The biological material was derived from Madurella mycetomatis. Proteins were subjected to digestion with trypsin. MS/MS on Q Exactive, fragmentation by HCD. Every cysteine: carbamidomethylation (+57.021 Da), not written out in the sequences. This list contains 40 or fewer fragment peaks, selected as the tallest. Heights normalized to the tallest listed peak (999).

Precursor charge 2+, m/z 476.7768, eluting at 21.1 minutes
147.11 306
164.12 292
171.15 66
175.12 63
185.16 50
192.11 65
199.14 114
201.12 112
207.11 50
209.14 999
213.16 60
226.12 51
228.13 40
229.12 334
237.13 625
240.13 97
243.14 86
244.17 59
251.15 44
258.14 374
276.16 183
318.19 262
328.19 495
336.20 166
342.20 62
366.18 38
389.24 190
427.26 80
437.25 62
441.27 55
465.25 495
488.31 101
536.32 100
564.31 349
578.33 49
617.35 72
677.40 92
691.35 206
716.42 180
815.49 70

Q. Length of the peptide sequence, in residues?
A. Peptide length = 8 residues.

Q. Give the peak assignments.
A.
- 147.11: y1
- 276.16: y2
- 389.24: y3
- 488.31: y4
- 617.35: y5
- 716.42: y6
- 815.49: y7
- 237.13: b2
- 336.20: b3
- 465.25: b4
- 564.31: b5
- 677.40: b6
- 258.14: y2-H2O
- 318.19: b3-H2O
- 209.14: a2
- 437.25: a4
- 536.32: a5
- 171.15: int(VV-CO)
- 185.16: int(VL-CO)
- 199.14: int(VV)
- 201.12: int(VE-CO)
- 213.16: int(VL)
- 229.12: int(VE)
- 243.14: int(LE)
- 328.19: int(VVE)
- 342.20: int(EVL)
- 427.26: int(VVEV)
- 441.27: int(VEVL)

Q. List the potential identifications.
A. HVVEVLEK
Confidence in the match: 0.99
Runners-up: none found

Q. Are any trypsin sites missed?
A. There are none.

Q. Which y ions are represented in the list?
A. y1, y2, y3, y4, y5, y6 and y7.